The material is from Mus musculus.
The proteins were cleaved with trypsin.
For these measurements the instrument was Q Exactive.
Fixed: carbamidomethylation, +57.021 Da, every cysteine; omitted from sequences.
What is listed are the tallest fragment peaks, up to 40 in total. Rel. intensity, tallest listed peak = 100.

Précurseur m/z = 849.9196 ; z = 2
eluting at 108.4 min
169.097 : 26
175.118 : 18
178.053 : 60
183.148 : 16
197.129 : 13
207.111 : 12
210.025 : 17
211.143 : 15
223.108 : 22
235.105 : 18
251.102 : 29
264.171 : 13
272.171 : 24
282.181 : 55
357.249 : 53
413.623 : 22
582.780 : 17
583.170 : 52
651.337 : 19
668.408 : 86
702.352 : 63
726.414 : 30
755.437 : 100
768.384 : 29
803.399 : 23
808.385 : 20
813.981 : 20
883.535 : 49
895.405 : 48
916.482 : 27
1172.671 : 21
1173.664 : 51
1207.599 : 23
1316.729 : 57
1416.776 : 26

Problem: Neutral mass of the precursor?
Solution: It is 1697.825 Da, since (m/z − 1.00728) × 2 gives that value.

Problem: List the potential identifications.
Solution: YSFSDDTKSPLSVPR (99%)

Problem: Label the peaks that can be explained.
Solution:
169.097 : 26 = unknown
175.118 : 18 = y1+
178.053 : 60 = unknown
183.148 : 16 = unknown
197.129 : 13 = unknown
207.111 : 12 = unknown
210.025 : 17 = unknown
211.143 : 15 = unknown
223.108 : 22 = a2+
235.105 : 18 = unknown
251.102 : 29 = b2+
264.171 : 13 = unknown
272.171 : 24 = y2+
282.181 : 55 = unknown
357.249 : 53 = unknown
413.623 : 22 = unknown
582.780 : 17 = unknown
583.170 : 52 = unknown
651.337 : 19 = y12++
668.408 : 86 = y6+
702.352 : 63 = unknown
726.414 : 30 = unknown
755.437 : 100 = y7+
768.384 : 29 = y14++
803.399 : 23 = unknown
808.385 : 20 = unknown
813.981 : 20 = unknown
883.535 : 49 = y8+
895.405 : 48 = unknown
916.482 : 27 = unknown
1172.671 : 21 = unknown
1173.664 : 51 = unknown
1207.599 : 23 = unknown
1316.729 : 57 = unknown
1416.776 : 26 = unknown
Further peaks fit a co-eluting peptide: APLVGSPVHLGPSQPLK/2 at m/z 848.99, with b2+ (169.097) | b3+ (282.181) | y3+ (357.249) | y7+ (726.414) | y11+ (1172.671) | y13+ (1316.729)